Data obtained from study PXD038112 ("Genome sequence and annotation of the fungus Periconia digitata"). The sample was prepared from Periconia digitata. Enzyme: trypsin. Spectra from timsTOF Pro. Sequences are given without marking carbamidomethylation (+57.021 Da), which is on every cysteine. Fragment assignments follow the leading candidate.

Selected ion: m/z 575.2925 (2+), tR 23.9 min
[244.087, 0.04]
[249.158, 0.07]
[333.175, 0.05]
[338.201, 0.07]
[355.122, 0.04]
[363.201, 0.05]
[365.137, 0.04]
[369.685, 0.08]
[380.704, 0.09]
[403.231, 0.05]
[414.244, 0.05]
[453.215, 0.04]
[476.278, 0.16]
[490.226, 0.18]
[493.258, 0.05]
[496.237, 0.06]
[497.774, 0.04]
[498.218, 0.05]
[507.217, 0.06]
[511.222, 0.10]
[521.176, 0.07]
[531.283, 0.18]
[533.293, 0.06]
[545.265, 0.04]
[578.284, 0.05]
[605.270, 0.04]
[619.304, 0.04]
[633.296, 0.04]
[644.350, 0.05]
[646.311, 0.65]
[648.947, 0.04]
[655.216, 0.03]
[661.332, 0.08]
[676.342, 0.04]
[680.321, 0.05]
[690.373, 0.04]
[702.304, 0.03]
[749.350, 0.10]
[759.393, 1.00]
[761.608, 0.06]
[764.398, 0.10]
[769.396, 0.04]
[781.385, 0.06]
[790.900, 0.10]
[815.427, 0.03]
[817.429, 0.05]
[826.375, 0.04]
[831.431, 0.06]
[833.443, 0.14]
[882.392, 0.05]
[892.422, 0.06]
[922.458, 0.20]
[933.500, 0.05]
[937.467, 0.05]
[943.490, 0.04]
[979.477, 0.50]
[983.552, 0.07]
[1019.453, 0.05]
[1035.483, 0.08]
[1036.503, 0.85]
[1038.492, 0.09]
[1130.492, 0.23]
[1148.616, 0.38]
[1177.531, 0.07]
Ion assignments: 403.231 y3; 531.283 y4; 646.311 y5; 759.393 y6; 922.458 y7; 979.477 y8; 1036.503 y9; 619.304 b6; 453.215 y7-NH3++
Peptide candidates:
  LGGYIDQIDR | 0.99
PTMs: none
Elemental formula: C50H80N14O17
Calculated monoisotopic mass: 1148.5826 Da
Explained intensity: 47%
Bond coverage: 7 of 9
From protein: COP9 signalosome complex subunit 4 (PDIGIT_LOCUS2306, A0A9W4XLB5)